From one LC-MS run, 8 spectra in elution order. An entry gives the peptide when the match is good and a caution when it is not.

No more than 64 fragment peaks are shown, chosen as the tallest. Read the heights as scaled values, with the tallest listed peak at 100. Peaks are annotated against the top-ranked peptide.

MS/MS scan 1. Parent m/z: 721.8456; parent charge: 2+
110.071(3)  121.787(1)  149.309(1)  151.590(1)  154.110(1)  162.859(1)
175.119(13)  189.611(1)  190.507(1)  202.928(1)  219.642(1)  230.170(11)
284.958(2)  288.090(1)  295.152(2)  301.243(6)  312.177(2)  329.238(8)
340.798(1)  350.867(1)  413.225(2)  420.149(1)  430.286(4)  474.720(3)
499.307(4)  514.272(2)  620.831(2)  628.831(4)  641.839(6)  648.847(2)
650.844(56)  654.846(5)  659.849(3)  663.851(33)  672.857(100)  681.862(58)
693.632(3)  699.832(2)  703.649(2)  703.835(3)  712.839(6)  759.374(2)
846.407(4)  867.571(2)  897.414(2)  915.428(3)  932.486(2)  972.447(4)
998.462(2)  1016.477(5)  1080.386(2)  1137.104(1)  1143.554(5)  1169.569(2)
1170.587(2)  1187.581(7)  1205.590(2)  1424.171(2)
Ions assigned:
m/z 175.119: y1 +R
m/z 312.177: y2 +H
m/z 413.225: y3 +T
m/z 514.272: y4 +T
m/z 759.374: y7 +GTS
m/z 846.407: y8 +S
m/z 329.238: b1 +(tmt)-V
m/z 430.286: b2 +T
m/z 295.152: y2-NH3
m/z 915.428: y9-H3PO4
m/z 1016.477: y10-H3PO4
m/z 499.307: b3-H3PO4
m/z 932.486: b8-H3PO4
m/z 1170.587: b10-H3PO4
m/z 301.243: a1
m/z 672.857: precursor-H3PO4(2+)
m/z 712.839: precursor-H2O(2+)
m/z 110.071: imm H
m/z 230.170: intact tag
What it could be:
  (tmt)-VTS(ph)SGTSTTHR [0.98]
Molecular formula: C52[13C]4H97N17[15N]O24P
Intensity explained: 44%
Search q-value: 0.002

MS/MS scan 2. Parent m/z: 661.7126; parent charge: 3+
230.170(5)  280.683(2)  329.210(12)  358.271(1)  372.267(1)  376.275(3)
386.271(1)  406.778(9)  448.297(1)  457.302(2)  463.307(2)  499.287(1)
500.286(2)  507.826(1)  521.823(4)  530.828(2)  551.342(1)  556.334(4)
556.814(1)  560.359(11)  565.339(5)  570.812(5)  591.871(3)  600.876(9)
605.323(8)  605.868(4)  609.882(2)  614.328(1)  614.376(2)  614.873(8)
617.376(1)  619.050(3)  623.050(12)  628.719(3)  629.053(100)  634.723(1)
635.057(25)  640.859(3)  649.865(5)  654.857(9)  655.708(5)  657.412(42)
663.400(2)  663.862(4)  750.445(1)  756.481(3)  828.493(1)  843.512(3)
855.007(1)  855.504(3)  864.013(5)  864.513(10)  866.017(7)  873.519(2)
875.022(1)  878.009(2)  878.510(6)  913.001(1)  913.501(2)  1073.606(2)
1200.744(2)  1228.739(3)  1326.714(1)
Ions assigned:
m/z 376.275: y1 +K(tmt)
m/z 463.307: y2 +S
m/z 560.359: y3 +P
m/z 280.683: y3(2+)
m/z 657.412: y4 +P
m/z 329.210: y4(2+)
m/z 756.481: y5 +V
m/z 843.512: y6 +S
m/z 1073.606: y8 +TE
m/z 386.271: b1 +(tmt)-R
m/z 372.267: b2(2+) +K(tmt)
m/z 570.812: b5(2+) +S(ph)TE
m/z 614.328: b6(2+) +S
m/z 1326.714: b7 +V
m/z 663.862: b7(2+)
m/z 750.445: y10-H3PO4(2+)
m/z 406.778: b3-H3PO4(2+)
m/z 457.302: b4-H3PO4(2+)
m/z 521.823: b5-H3PO4(2+)
m/z 565.339: b6-H3PO4(2+)
m/z 605.323: b6-H2O(2+)
m/z 1228.739: b7-H3PO4
m/z 614.873: b7-H3PO4(2+)
m/z 654.857: b7-H2O(2+)
m/z 663.400: b8-H3PO4(2+)
m/z 629.053: precursor-H3PO4(3+)
m/z 655.708: precursor-H2O(3+)
m/z 230.170: intact tag
What it could be:
  (tmt)-RK(tmt)S(ph)TESVPPSK(tmt) [0.98]
Molecular formula: C75[13C]12H151N19[15N]3O27P
Intensity explained: 66%
Species: Mus musculus

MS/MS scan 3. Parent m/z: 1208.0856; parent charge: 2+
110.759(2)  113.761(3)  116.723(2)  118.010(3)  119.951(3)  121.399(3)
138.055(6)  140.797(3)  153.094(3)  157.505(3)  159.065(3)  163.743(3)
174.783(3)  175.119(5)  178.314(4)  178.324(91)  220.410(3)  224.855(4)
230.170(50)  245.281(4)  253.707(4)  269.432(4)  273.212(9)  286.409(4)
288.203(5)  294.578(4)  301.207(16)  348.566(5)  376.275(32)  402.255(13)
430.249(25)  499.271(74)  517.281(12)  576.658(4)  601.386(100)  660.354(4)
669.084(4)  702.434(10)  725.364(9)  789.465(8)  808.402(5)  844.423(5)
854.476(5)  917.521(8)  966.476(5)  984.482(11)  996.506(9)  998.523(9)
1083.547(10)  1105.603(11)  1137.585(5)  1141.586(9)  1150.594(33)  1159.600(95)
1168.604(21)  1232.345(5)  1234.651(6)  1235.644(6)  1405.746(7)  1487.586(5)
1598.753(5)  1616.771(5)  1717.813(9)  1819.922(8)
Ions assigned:
m/z 376.275: y1 +K(tmt)
m/z 601.386: y3 +PQ
m/z 702.434: y4 +T
m/z 789.465: y5 +S
m/z 917.521: y6 +Q
m/z 1105.603: y8 +ST
m/z 1234.651: y9 +E
m/z 301.207: b1 +(tmt)-A
m/z 430.249: b2 +E
m/z 517.281: b3 +S
m/z 844.423: b6 +PET
m/z 499.271: b3-H2O
m/z 725.364: b5-H2O
m/z 984.482: b8-H3PO4
m/z 1083.547: b9-H3PO4
m/z 273.212: a1
m/z 402.255: a2
m/z 230.170: intact tag
m/z 1235.644: y9 M+1
What it could be:
  (tmt)-AESPETS(ph)AVESTQSTPQK(tmt) [0.90]
Molecular formula: C92[13C]8H166N23[15N]2O41P
Intensity explained: 49%
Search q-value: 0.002
Species: Mus musculus

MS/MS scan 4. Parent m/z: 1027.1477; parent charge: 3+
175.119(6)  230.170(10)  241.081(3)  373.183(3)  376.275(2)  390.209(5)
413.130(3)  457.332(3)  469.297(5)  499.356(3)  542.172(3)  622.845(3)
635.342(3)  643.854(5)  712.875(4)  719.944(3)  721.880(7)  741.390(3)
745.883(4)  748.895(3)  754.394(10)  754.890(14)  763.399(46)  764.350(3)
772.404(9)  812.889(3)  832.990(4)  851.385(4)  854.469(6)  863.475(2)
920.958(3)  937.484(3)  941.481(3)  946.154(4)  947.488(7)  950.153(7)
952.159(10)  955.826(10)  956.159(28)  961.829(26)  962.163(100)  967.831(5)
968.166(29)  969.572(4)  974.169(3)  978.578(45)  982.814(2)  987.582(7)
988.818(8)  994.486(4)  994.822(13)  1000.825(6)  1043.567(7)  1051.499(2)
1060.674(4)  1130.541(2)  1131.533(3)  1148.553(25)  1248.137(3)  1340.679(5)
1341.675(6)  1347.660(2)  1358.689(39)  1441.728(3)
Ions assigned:
m/z 175.119: y1 +R
m/z 390.209: y3 +NT
m/z 764.350: y7
m/z 851.385: y8 +S
m/z 1051.499: y10 +TV
m/z 1148.553: y11 +P
m/z 1358.689: y13 +PL
m/z 499.356: b2 +(tmt)-LR
m/z 1043.567: b7
m/z 643.854: b9(2+) +SR
m/z 373.183: y3-NH3
m/z 1130.541: y11-H2O
m/z 1131.533: y11-NH3
m/z 1340.679: y13-H2O
m/z 1441.728: y14-H3PO4
m/z 635.342: b9-NH3(2+)
m/z 721.880: b11-H3PO4(2+)
m/z 994.486: precursor-H3PO4(3+)
m/z 230.170: intact tag
m/z 994.822: precursor-H3PO4(3+) M+1
m/z 1341.675: y13-H2O M+1
What it could be:
  (tmt)-LREQGTESRSS(ph)T(ph)PLPTVSSSAENTR [0.60]
  (tmt)-LREQGTESRS(ph)ST(ph)PLPTVSSSAENTR [0.25]
Species: Mus musculus

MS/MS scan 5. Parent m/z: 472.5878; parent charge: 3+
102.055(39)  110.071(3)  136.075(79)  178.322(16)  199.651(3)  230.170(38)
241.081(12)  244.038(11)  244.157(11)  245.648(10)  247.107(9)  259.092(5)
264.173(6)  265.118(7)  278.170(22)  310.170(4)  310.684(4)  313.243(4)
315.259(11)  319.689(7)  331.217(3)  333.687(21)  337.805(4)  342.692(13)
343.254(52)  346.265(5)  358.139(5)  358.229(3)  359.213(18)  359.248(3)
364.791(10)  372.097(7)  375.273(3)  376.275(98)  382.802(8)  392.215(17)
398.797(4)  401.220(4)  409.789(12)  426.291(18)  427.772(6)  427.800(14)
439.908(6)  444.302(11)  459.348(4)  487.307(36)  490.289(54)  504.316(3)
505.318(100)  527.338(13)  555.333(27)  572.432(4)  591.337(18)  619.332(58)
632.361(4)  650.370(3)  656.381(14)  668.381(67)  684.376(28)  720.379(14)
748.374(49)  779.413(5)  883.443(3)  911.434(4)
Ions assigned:
m/z 376.275: y1 +K(tmt)
m/z 505.318: y2 +E
m/z 668.381: y3 +Y
m/z 343.254: b1 +(tmt)-L
m/z 490.289: b2 +M(ox)
m/z 619.332: b3 +E
m/z 748.374: b4 +E
m/z 911.434: b5 +Y
m/z 359.248: y1-NH3
m/z 487.307: y2-H2O
m/z 244.157: y2-H2O(2+)
m/z 650.370: y3-H2O
m/z 779.413: y4-H2O
m/z 426.291: b2-CH4SO
m/z 555.333: b3-CH4SO
m/z 684.376: b4-CH4SO
m/z 315.259: a1
m/z 591.337: a3
m/z 720.379: a4
m/z 883.443: a5
m/z 241.081: EE-H2O internal
m/z 259.092: EE internal
m/z 102.055: imm E
m/z 136.075: imm Y
m/z 230.170: intact tag
What it could be:
  (tmt)-LM(ox)EEYEK(tmt) [0.99]
Molecular formula: C57[13C]8H104N10[15N]2O20S
Intensity explained: 72%
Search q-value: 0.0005
Species: Mus musculus

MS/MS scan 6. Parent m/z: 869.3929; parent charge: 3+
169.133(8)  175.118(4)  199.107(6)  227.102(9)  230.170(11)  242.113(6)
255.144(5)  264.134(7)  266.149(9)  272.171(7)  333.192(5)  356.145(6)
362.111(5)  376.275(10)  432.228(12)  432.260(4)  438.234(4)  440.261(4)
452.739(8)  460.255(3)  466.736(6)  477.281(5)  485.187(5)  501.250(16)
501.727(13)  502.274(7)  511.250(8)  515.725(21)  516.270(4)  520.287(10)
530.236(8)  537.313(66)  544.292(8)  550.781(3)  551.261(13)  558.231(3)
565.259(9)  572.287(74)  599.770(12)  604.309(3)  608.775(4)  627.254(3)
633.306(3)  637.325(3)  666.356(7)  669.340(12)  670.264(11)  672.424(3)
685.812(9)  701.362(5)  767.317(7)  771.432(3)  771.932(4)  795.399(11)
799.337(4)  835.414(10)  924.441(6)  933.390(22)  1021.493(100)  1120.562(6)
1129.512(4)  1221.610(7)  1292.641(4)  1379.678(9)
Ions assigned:
m/z 175.118: y1 +R
m/z 272.171: y2 +P
m/z 440.261: y4 +PA
m/z 537.313: y5 +P
m/z 666.356: y6 +E
m/z 795.399: y7 +E
m/z 924.441: y8 +E
m/z 1021.493: y9 +P
m/z 511.250: y9(2+)
m/z 1120.562: y10 +V
m/z 1221.610: y11 +T
m/z 1292.641: y12 +A
m/z 1379.678: y13 +S
m/z 432.228: b2 +(tmt)-SD
m/z 670.264: b4 +S(ph)A
m/z 767.317: b5 +P
m/z 255.144: y2-NH3
m/z 520.287: y5-NH3
m/z 501.250: b3-H3PO4
m/z 572.287: b4-H3PO4
m/z 669.340: b5-H3PO4
m/z 933.390: b7-H3PO4
m/z 1129.512: b9-H3PO4
m/z 199.107: PE-CO internal
m/z 227.102: PE internal
m/z 266.149: APP internal
m/z 356.145: PEE internal
m/z 362.111: PPS(ph) internal
m/z 485.187: PEEE internal
m/z 558.231: PPS(ph)PV internal
m/z 230.170: intact tag
What it could be:
  (tmt)-SDS(ph)APPS(ph)PVSATVPEEEPPAPR [0.98]
Molecular formula: C103[13C]4H171N26[15N]O44P2
Intensity explained: 68%
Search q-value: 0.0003
Species: Mus musculus

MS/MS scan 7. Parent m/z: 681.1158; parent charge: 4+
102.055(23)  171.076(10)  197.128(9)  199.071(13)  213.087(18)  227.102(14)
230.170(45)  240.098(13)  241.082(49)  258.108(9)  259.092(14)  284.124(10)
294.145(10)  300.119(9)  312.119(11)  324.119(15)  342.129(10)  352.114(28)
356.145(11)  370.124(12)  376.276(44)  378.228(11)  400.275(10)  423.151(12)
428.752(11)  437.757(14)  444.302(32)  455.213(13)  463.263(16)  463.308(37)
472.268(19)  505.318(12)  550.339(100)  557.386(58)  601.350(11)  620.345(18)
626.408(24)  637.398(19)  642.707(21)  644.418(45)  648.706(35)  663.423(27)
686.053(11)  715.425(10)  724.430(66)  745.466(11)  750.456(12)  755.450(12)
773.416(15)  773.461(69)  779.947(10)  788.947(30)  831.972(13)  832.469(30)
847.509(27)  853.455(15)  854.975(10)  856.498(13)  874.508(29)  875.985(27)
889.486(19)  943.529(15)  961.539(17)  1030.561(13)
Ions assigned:
m/z 376.276: y1 +K(tmt)
m/z 463.308: y2 +S
m/z 550.339: y3 +S
m/z 663.423: y4 +L
m/z 750.456: y5 +S
m/z 847.509: y6 +P
m/z 773.416: y10(2+)
m/z 444.302: b2 +(tmt)-TL
m/z 557.386: b3 +L
m/z 644.418: b4 +S
m/z 773.461: b5 +E
m/z 874.508: b6 +T
m/z 961.539: b7 +S
m/z 637.398: y8-H3PO4(2+)
m/z 724.430: y10-H3PO4(2+)
m/z 831.972: y12-H3PO4(2+)
m/z 626.408: b4-H2O
m/z 755.450: b5-H2O
m/z 856.498: b6-H2O
m/z 943.529: b7-H2O
m/z 1030.561: b8-H2O
m/z 745.466: a5
m/z 102.055: imm E
m/z 230.170: intact tag
What it could be:
  (tmt)-TLLSETSSQSSK(tmt)S(ph)PSLSSK(tmt) [0.95]
Molecular formula: C104[13C]12H201N25[15N]3O43P
Intensity explained: 55%
Species: Mus musculus

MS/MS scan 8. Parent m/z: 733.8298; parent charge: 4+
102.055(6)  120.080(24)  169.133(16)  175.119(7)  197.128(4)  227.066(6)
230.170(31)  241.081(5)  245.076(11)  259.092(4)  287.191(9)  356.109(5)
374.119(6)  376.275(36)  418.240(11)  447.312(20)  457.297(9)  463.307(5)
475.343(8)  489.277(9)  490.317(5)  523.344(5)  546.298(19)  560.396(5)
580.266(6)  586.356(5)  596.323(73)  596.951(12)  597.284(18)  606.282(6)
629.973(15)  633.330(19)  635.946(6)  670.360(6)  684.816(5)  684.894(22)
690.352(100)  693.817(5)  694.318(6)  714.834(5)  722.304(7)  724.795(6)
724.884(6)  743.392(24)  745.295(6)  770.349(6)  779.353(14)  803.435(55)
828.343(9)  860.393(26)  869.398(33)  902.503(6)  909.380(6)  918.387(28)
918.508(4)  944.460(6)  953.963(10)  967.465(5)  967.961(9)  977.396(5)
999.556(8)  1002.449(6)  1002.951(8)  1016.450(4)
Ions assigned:
m/z 175.119: y1 +R
m/z 418.240: y4 +SVG
m/z 489.277: y5 +A
m/z 546.298: y6 +G
m/z 633.330: y7 +S
m/z 690.352: y8 +G
m/z 803.435: y9 +L
m/z 902.503: y10 +V
m/z 999.556: y11 +P
m/z 287.191: b1 +(tmt)-G
m/z 596.323: b4 +PPD
m/z 743.392: b5 +F
m/z 828.343: b12(2+)
m/z 1002.951: y19-H3PO4(2+)
m/z 714.834: b11-H3PO4(2+)
m/z 779.353: b12-H3PO4(2+)
m/z 918.387: b14-H3PO4(2+)
m/z 1016.450: b16-H3PO4(2+)
m/z 169.133: PV-CO internal
m/z 197.128: PV internal
m/z 227.066: DE-H2O internal
m/z 241.081: EE-H2O internal
m/z 245.076: DE internal
m/z 259.092: EE internal
m/z 356.109: DEE-H2O internal
m/z 374.119: DEE internal
m/z 102.055: imm E
m/z 120.080: imm F
m/z 230.170: intact tag
What it could be:
  (tmt)-GPPDFSS(ph)DEEREPT(ph)PVLGSGASVGR [0.75]
  (tmt)-GPPDFS(ph)SDEEREPT(ph)PVLGSGASVGR [0.25]
Species: Mus musculus

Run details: Biological source: Mus musculus. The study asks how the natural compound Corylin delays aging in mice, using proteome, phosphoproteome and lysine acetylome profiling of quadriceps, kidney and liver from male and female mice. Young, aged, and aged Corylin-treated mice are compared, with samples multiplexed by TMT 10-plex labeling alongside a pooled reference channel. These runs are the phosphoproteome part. Recorded for this sample: strain: C57BL/6J; material: quadriceps muscle; extract: TiO2 phosphopeptide enrichment (acetyl-lysine flow-through); sex: female; mixed groups: young, aged, aged + Corylin, pooled reference. Cleavage enzyme: trypsin. Acquired on Orbitrap Fusion Lumos.